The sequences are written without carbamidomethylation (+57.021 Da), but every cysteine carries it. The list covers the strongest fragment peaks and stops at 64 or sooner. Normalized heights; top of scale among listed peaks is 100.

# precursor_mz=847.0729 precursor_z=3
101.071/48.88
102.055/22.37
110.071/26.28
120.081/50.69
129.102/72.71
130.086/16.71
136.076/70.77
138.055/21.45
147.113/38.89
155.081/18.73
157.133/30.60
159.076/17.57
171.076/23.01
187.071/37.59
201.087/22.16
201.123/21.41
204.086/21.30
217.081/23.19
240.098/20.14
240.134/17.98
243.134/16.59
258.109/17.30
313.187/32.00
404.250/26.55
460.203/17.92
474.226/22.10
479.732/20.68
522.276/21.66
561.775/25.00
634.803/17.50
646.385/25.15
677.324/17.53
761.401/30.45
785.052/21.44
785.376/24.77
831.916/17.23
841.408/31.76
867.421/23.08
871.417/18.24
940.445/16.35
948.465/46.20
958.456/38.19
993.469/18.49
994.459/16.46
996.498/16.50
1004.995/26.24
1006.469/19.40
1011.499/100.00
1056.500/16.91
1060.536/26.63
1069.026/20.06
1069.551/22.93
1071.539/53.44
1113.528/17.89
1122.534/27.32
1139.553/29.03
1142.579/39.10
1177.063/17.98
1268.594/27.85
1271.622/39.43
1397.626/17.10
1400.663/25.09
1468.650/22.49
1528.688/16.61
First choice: ADSEQLARSIAEEQYSDLEKEK 0.98
Molecular formula: C106H171N29O43
Mass error: -4.6 ppm
Share of listed intensity explained: 72%
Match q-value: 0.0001
Taxon: Homo sapiens
Observed mass: 2538.197 Da
Residues the ladder does not order: A1-D2, S3-E4, A7-R8, Y15-S16, L18-E19, K20-E21
Peak annotations: 1011.499 is y8, 129.102 is y1-H2O, 136.076 is immonium Y, 1071.539 is b10, 101.071 is immonium Q, 948.465 is y16 2+, 1271.622 is b12, 1142.579 is b11, 147.113 is y1, 958.456 is b9, 187.071 is b2, 313.187 is int. QLA, 841.408 is prec-NH3 3+, 761.401 is y6, 1139.553 is y9, 1268.594 is y10, 1122.534 is y9-NH3, 1060.536 is y18-NH3 2+, 404.250 is y3, 1004.995 is y17 2+, 646.385 is y5, 1400.663 is b13, 561.775 is y9-NH3 2+, 217.081 is int. SE, 102.055 is immonium E, 201.087 is int. AE, 785.052 is y20 3+, 201.123 is int. SI, 479.732 is b9 2+, 240.098 is int. EQ-H2O, 1069.026 is y18 2+, 871.417 is b8, 1177.063 is y20 2+, 159.076 is a2, 634.803 is y10 2+, 258.109 is int. EQ, 1397.626 is y11, 130.086 is y1-NH3, 243.134 is int. LE, 996.498 is y17-NH3 2+, 994.459 is y8-NH3, 940.445 is b9-H2O

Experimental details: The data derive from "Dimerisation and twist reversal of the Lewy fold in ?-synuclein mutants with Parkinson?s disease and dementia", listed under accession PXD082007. Sample organism: Homo sapiens. The sample: material: brain; extract: sarkosyl-insoluble fraction; method: label-free LC-MS/MS, Q Exactive Plus. Proteolysis: trypsin. Fragmentation = HCD.